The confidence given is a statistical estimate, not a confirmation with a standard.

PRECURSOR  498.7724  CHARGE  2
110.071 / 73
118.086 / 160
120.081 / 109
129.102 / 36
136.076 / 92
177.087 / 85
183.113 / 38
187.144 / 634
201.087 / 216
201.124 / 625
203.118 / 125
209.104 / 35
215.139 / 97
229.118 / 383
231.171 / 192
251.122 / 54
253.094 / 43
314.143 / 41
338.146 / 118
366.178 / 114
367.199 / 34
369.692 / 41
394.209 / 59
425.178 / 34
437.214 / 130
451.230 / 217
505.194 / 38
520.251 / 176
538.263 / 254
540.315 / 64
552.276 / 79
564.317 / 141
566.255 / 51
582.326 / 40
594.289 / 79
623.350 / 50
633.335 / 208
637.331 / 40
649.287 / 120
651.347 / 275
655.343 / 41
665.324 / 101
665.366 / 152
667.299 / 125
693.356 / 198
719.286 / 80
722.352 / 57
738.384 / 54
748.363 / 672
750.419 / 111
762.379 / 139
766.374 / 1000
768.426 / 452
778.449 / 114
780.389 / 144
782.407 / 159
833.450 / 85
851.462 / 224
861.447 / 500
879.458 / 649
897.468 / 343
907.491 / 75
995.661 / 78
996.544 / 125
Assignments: 118.086 [y1] | 231.171 [y2] | 540.315 [y5] | 655.343 [y6] | 768.426 [y7] | 897.468 [y8] | 229.118 [b2] | 594.289 [b5] | 665.324 [b6] | 766.374 [b7] | 879.458 [b8] | 637.331 [y6-H2O] | 750.419 [y7-H2O] | 748.363 [b7-H2O] | 861.447 [b8-H2O] | 201.124 [a2] | 851.462 [a8] | 996.544 [p] | 187.144 [TL-CO internal] | 209.104 [HA internal] | 215.139 [TL internal] | 253.094 [DH internal] | 366.178 [LDH internal] | 425.178 [DHAT internal] | 437.214 [LDHA internal] | 110.071 [imm. H]
Peptide call: VELDHATLV [very high, 99%]
PTMs: none
Formula: C44H73N11O15
Bond coverage: 8 of 8
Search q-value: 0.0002
Organism: Homo sapiens
Precursor neutral mass: 995.530 Da

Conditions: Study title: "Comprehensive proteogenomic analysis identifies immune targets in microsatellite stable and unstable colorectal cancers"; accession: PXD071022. The sample was prepared from Homo sapiens. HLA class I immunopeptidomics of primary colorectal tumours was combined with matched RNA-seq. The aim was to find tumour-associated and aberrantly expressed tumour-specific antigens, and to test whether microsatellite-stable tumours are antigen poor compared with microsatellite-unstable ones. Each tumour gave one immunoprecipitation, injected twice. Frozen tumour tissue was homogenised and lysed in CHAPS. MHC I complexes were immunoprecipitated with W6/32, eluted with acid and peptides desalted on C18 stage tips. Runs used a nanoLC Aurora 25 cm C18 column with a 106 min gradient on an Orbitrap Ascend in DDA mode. The sample: material: primary tumor tissue (large intestine); clinical group: mucinous adenocarcinoma; extract: HLA class I peptides (W6/32 immunoprecipitation). Which protease was used? None; the peptides were measured undigested. Recorded on Orbitrap Ascend.